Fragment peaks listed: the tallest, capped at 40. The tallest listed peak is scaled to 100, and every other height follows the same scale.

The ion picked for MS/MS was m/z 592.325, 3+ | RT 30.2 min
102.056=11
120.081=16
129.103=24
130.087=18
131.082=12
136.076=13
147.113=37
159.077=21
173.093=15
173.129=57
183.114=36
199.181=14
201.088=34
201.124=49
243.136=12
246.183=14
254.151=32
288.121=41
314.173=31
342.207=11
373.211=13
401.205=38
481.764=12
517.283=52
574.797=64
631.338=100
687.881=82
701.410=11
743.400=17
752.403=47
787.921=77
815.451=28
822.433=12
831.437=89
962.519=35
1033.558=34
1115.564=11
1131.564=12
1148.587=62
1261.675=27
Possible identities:
- LSAELLDAFNNRGGAVK (99%)
Chemical formula: C77H127N23O25; Calculated monoisotopic mass: 1773.9373 Da; Neutral mass: 1773.953 Da; Residues the ladder does not order: N11-A15
Fragment assignments: y1 +K 147.11; y2 +V 246.18; y7 701.41; y8 +N 815.45; y9 +F 962.52; y9++ 481.76; y10 +A 1033.56; y10++ 517.28; y11 +D 1148.59; y11++ 574.80; y12 +L 1261.68; y12++ 631.34; y13++ +L 687.88; y14++ +E 752.40; y15++ +A 787.92; y16++ +S 831.44; b2 +LS 201.12; b4 +AE 401.21; y1-H2O 129.10; y1-NH3 130.09; y11-NH3 1131.56; y14-H2O++ 743.40; y16-H2O++ 822.43; b2-H2O 183.11; b3-H2O 254.15; a2 173.13; a4 373.21; int(SA-CO) 131.08; int(SA) 159.08; int(AE-CO) 173.09; int(AE) 201.09; int(EL) 243.14; int(SAE) 288.12; int(AEL) 314.17; Imm-E 102.06; Imm-F 120.08

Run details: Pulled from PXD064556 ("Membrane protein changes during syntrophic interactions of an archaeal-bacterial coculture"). The study's record names Nitratidesulfovibrio vulgaris str. Hildenborough and Methanococcus maripaludis S2. The sample: material: whole cells; medium: CCMA medium, anaerobic, 37 °C; time: stationary phase. Digestion enzyme: trypsin. Instrument: Orbitrap Exploris 480; fragmentation: HCD.